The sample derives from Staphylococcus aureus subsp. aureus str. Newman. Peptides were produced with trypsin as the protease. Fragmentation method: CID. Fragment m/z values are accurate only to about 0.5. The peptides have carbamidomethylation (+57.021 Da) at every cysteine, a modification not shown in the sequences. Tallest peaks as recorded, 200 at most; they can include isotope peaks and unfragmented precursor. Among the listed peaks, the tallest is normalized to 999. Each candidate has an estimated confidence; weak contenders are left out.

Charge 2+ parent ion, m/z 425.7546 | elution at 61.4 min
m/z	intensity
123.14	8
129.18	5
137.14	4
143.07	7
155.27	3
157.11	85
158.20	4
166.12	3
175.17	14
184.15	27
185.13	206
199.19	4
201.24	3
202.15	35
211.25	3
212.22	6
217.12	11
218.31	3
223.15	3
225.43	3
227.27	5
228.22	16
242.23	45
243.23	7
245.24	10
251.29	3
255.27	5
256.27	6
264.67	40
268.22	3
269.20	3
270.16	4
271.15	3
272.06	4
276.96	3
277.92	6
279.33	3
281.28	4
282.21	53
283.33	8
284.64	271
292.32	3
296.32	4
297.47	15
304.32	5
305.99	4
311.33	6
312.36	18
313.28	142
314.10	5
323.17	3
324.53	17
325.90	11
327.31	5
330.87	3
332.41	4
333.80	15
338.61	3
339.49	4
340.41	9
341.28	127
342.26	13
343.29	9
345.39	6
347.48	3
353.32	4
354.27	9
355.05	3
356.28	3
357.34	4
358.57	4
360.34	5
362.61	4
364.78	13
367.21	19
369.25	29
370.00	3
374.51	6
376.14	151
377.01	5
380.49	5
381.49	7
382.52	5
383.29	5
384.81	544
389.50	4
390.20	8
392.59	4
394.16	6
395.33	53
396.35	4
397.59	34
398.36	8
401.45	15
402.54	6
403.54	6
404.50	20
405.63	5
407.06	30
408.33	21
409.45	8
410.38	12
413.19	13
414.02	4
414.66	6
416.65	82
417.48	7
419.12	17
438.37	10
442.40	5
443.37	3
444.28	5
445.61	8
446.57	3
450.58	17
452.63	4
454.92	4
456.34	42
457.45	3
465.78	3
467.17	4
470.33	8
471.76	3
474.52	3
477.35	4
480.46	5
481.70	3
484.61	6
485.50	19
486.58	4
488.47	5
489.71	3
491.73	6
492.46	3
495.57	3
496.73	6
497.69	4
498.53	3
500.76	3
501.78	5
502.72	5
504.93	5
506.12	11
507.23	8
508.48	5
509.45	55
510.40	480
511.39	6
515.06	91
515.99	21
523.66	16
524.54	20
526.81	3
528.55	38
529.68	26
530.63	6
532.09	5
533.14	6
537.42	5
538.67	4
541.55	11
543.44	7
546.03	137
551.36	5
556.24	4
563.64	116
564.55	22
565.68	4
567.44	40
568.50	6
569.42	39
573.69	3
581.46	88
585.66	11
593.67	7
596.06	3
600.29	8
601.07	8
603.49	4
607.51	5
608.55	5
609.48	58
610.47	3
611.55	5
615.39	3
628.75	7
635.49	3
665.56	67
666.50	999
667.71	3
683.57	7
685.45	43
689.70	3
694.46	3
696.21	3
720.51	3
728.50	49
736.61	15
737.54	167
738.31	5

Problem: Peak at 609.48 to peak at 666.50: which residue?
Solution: For a gap of 57.02, the match is glycine (G), with residue mass 57.02.

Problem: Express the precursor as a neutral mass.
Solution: 849.495 Da; that is (m/z − 1.00728) times 2.

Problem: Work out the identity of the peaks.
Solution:
- 157.11: a(2)
- 185.13: y(1) or b(2)
- 242.23: b(3)
- 282.21: y(2)
- 313.28: a(4)
- 341.28: b(4)
- 369.25: y(7) 2+
- 395.33: y(3)
- 396.35: y(3) isotope
- 416.65: parent-H2O 2+
- 456.34: b(5)
- 457.45: b(5) isotope
- 510.40: y(4)
- 511.39: y(4) isotope
- 569.42: b(6)
- 609.48: y(5)
- 610.47: y(5) isotope
- 666.50: y(6)
- 737.54: y(7)

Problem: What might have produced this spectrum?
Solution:
  IAGVDIPR(+10)	high

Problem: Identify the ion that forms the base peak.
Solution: That's y(6) at m/z 666.50, in other words the last 6 residues (GVDIPR), charge 1+.

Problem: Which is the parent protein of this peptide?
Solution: Small ribosomal subunit protein uS13 (rpsM, A6QJ68), residues 4 to 11.